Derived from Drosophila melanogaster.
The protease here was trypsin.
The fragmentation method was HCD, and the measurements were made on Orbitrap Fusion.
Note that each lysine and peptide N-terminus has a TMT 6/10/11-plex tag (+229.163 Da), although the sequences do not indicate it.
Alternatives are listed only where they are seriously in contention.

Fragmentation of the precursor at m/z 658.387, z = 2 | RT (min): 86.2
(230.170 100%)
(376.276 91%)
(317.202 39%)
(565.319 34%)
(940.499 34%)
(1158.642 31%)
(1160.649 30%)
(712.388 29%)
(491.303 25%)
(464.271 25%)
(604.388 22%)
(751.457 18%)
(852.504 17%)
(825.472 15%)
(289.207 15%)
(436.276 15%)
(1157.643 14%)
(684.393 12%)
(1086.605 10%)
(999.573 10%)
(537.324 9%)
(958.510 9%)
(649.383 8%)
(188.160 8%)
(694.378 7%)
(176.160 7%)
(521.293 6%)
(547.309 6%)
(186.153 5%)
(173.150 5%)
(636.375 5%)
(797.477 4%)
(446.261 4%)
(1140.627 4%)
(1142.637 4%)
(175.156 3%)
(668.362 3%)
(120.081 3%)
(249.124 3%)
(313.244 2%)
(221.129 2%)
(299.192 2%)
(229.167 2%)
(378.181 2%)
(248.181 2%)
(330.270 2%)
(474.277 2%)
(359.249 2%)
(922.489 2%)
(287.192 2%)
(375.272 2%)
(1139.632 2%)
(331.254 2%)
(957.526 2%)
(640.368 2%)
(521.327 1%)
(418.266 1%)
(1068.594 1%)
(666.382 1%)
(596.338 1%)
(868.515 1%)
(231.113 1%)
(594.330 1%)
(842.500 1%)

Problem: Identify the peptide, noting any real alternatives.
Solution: {"SFTFLDK": 0.99}

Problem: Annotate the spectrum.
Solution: imm(F) = 120.081, FT-CO internal = 221.129, intact tag = 230.170, FT-H2O internal = 231.113, FT internal = 249.124, a1+ = 289.207, b1+ = 317.202, y1-NH3+ = 359.249, y1+ = 376.276, a2+ = 436.276, b2-H2O+ = 446.261, b2+ = 464.271, y2-NH3+ = 474.277, y2+ = 491.303, a3+ = 537.324, b3-H2O+ = 547.309, b3+ = 565.319, y3+ = 604.388, precursor-H2O++ = 649.383, a4+ = 684.393, b4-H2O+ = 694.378, b4+ = 712.388, y4+ = 751.457, a5+ = 797.477, b5+ = 825.472, y5+ = 852.504, b6-H2O+ = 922.489, b6+ = 940.499, y6+ = 999.573

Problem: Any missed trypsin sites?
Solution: The peptide contains none.

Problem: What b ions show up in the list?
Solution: b1, b2, b3, b4, b5 and b6.